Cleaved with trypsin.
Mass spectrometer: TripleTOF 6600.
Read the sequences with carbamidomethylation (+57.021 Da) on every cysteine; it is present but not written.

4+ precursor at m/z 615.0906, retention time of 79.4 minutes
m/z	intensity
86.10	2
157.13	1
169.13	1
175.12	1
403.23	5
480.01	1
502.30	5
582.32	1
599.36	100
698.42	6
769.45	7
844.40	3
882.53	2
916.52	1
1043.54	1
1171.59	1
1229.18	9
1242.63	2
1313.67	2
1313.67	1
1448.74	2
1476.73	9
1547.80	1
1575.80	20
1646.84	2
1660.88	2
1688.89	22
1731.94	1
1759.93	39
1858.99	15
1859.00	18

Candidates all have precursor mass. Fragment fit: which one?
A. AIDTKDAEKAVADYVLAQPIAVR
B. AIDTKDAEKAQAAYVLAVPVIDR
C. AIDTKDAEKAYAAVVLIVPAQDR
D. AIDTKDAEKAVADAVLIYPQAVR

Answer: B, AIDTKDAEKAQAAYVLAVPVIDR. Counting the matched b and y ions gives 3 for A, 17 for B, 3 for C and 3 for D.

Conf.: 0.99
Assigned peaks: 86.10 is immonium L/I, 157.13 is a2+, 175.12 is y1+, 403.23 is y3+, 502.30 is y4+, 582.32 is y5-NH3+, 599.36 is y5+, 698.42 is y6+, 769.45 is y7+, 844.40 is b8+, 882.53 is y8+, 1043.54 is b10+, 1171.59 is b11+, 1229.18 is p++, 1242.63 is b12+, 1313.67 is b13+, 1448.74 is a14+, 1476.73 is b14+, 1547.80 is a15+, 1575.80 is b15+, 1688.89 is b16+, 1731.94 is a17+, 1759.93 is b17+, 1858.99 is b18+